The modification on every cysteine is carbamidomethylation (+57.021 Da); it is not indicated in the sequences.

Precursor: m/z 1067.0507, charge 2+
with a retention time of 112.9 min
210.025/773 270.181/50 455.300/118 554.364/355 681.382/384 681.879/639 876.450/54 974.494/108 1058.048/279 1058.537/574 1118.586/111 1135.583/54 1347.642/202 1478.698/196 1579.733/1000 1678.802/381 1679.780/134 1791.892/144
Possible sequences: {"GKGVLVTMNDEIQSGRDVSK": "90%"}
Calculated mass: 2132.0896 Da
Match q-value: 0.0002
From protein: Glutaminase-asparaginase (ansB, Q88K39)
Species: Pseudomonas putida
Fragment annotation: y14 at 1579.733; prec-NH3 2+ at 1058.537; y15 at 1678.802; b6 at 554.364; prec-H2O 2+ at 1058.048; y12 at 1347.642; y13 at 1478.698; y16 at 1791.892; b5 at 455.300; y10 at 1118.586; y18 2+ at 974.494; y8 at 876.450; int. GVL at 270.181

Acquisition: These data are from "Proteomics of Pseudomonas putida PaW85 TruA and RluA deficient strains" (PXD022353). Organism(s): Pseudomonas putida KT2440. Recorded for this sample: strain: PaW85 (KT2440 isogenic); material: whole cells; genotype: wild type; medium: M9 glucose + casamino acids; time: mid-log phase. The sample was digested using trypsin. For these measurements the instrument was LTQ Orbitrap XL.